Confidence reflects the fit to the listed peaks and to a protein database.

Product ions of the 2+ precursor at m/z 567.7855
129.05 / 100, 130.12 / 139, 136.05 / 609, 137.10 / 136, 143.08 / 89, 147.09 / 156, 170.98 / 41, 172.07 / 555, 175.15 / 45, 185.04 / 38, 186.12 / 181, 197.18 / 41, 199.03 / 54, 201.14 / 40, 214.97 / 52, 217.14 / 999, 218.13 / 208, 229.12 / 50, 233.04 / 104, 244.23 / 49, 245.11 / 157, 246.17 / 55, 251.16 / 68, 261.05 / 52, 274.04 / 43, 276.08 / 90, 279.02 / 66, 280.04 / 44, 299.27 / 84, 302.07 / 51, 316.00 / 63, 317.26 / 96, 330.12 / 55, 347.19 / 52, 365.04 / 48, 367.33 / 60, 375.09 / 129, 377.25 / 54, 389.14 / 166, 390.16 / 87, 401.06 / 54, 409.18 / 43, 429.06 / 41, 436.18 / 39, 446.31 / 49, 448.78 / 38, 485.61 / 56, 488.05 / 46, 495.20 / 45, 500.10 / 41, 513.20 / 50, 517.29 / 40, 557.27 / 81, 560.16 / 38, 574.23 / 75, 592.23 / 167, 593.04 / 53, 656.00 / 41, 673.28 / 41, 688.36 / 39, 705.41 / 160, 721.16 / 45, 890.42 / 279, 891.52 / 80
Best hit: MIGQIC[Carbamidomethyl]DVAK, probability 99%
Mods: carbamidomethylation on C6; Chemical formula: C47H83N13O15S2; Calculated mass: 1133.5573 Da; Share of listed intensity explained: 43%; Cleavages seen: 7 of 9; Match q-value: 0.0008; Protein match: Tuberin (Tsc2, P49816); Residues whose order the peaks leave open: M1-I2, C6-D7
Peak labels:
129.05 / 100 (y1-H2O+), 130.12 / 139 (y1-NH3+), 136.05 / 609 (?), 137.10 / 136 (?), 143.08 / 89 (?), 147.09 / 156 (y1+), 170.98 / 41 (?), 172.07 / 555 (?), 175.15 / 45 (?), 185.04 / 38 (?), 186.12 / 181 (?), 197.18 / 41 (?), 199.03 / 54 (?), 201.14 / 40 (y2-NH3+), 214.97 / 52 (?), 217.14 / 999 (a2+), 218.13 / 208 (y2+), 229.12 / 50 (?), 233.04 / 104 (?), 244.23 / 49 (?), 245.11 / 157 (b2+), 246.17 / 55 (?), 251.16 / 68 (?), 261.05 / 52 (?), 274.04 / 43 (a3+), 276.08 / 90 (?), 279.02 / 66 (?), 280.04 / 44 (?), 299.27 / 84 (y3-H2O+), 302.07 / 51 (b3+), 316.00 / 63 (?), 317.26 / 96 (y3+), 330.12 / 55 (?), 347.19 / 52 (?), 365.04 / 48 (?), 367.33 / 60 (?), 375.09 / 129 (?), 377.25 / 54 (?), 389.14 / 166 (?), 390.16 / 87 (?), 401.06 / 54 (?), 409.18 / 43 (?), 429.06 / 41 (?), 436.18 / 39 (?), 446.31 / 49 (?), 448.78 / 38 (?), 485.61 / 56 (?), 488.05 / 46 (?), 495.20 / 45 (?), 500.10 / 41 (?), 513.20 / 50 (?), 517.29 / 40 (?), 557.27 / 81 (?), 560.16 / 38 (?), 574.23 / 75 (y5-H2O+), 592.23 / 167 (y5+), 593.04 / 53 (y5+ isotope), 656.00 / 41 (?), 673.28 / 41 (?), 688.36 / 39 (y6-NH3+), 705.41 / 160 (y6+), 721.16 / 45 (?), 890.42 / 279 (y8+), 891.52 / 80 (y8+ isotope)

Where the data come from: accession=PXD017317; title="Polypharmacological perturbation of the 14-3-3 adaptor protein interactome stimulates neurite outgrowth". Taxon: Rattus norvegicus. Conditions of this sample: material: cortical neuron lysate; time: 7 days in vitro; extract: GST-14-3-3 epsilon pull-down. Enzyme: trypsin. Instrument = Orbitrap Fusion. Expect fragment mass errors of up to 0.5 m/z.